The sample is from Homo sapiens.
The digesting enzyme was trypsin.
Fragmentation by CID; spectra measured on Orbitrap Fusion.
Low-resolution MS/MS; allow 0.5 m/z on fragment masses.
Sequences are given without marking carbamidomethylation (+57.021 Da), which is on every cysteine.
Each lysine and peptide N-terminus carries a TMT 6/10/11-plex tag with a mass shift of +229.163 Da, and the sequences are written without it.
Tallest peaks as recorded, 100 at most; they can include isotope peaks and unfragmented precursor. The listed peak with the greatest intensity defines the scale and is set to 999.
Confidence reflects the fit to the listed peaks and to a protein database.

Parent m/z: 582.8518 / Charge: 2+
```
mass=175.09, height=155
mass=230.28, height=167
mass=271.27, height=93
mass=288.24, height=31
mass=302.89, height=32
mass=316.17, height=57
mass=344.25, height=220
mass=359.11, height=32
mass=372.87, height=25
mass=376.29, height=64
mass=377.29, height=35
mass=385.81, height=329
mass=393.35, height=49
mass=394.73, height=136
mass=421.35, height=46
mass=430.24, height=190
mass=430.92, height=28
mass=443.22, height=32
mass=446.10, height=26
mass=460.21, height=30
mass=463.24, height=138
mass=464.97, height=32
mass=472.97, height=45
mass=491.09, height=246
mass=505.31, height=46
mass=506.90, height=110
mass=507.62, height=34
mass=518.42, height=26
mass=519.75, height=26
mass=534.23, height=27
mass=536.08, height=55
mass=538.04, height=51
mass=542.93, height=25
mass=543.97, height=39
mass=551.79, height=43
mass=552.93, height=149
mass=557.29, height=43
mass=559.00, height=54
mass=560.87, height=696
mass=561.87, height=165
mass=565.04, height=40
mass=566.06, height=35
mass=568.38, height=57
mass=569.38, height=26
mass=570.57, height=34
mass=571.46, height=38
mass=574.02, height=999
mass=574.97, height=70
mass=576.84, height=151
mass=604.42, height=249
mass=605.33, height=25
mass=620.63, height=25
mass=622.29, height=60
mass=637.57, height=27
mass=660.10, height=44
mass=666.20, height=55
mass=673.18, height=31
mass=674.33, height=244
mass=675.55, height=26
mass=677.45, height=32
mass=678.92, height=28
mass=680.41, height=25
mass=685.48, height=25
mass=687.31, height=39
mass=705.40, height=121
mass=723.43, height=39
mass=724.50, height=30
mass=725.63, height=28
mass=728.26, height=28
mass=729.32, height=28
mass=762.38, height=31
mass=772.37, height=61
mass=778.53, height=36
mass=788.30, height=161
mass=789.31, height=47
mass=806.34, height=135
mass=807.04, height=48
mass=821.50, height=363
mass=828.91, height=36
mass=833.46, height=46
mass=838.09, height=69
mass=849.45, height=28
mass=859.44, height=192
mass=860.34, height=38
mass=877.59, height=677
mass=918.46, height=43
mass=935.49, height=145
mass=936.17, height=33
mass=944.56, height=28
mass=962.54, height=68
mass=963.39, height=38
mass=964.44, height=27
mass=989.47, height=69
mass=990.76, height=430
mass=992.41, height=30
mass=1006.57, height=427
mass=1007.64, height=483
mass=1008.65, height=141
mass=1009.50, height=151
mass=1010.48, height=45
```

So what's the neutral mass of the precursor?
1163.689 Da, where the mass equals 2 times (m/z − 1.00728).

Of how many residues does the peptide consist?
8 residues in total.

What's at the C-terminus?
Arginine, symbol R.

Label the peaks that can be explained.
574.02 prec-H2O²⁺, 877.59 b_6, 990.76 b_7, 821.50 y_7, 604.42 b_3, 491.09 b_2, 674.33 y_6, 344.25 b_1, 859.44 b_6-H2O, 175.09 y_1, 463.24 a_2, 806.34 b_5, 705.40 b_4, 271.27 y_2-NH3, 316.17 a_1, 359.11 y_3, 288.24 y_2, 460.21 y_4, 605.33 b_3+i

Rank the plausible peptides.
NFLTTAIR - 99%

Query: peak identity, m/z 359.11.
The ion y_3 gives the peak at m/z 359.11; it corresponds to the last 3 residues (AIR), charge 1+.

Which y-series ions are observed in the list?
y1, y2, y3, y4, y6 and y7.